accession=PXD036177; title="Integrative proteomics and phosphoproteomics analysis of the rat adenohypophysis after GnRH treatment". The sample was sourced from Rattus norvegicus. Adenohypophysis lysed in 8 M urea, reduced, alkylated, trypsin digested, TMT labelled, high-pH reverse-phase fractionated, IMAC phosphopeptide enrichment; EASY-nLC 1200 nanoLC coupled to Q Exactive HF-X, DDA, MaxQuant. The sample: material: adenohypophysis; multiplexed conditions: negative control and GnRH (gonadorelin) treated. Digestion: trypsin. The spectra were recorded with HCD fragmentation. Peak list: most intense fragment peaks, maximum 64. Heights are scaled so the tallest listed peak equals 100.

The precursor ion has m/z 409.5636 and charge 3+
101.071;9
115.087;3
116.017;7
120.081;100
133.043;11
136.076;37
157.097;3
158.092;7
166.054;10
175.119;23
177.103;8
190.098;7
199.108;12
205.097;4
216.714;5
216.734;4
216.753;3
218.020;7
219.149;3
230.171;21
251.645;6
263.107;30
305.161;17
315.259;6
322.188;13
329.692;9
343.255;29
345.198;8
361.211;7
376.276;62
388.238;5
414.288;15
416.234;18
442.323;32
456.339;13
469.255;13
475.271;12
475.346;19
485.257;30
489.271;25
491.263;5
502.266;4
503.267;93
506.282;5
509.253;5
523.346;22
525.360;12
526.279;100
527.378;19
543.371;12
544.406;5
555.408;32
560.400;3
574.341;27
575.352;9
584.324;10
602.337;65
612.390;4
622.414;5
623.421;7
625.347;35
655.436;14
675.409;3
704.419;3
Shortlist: {"[TMT6plex]-DASVVGFFR": "very high, 99%"}
PTMs: a TMT 6/10/11-plex tag on the N-terminus | Precursor error: +2.6 ppm | Backbone bonds with an ion: 8 of 8 | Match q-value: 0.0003 | Protein's organism: Rattus norvegicus | Measured neutral mass: 1225.669 Da | Order not shown by the fragments: none
Explained peaks: 120.081 imm(F), 157.097 int VG, 158.092 y1-NH3, 175.119 y1, 177.103 int GF-CO, 205.097 int GF, 230.171 cleaved tag, 305.161 y2-NH3, 322.188 y2, 345.198 b1, 388.238 a2, 416.234 b2, 469.255 y3, 475.271 a3, 485.257 b3-H2O, 503.267 b3, 509.253 y4-NH3, 526.279 y4, 574.341 a4, 584.324 b4-H2O, 602.337 b4, 625.347 y5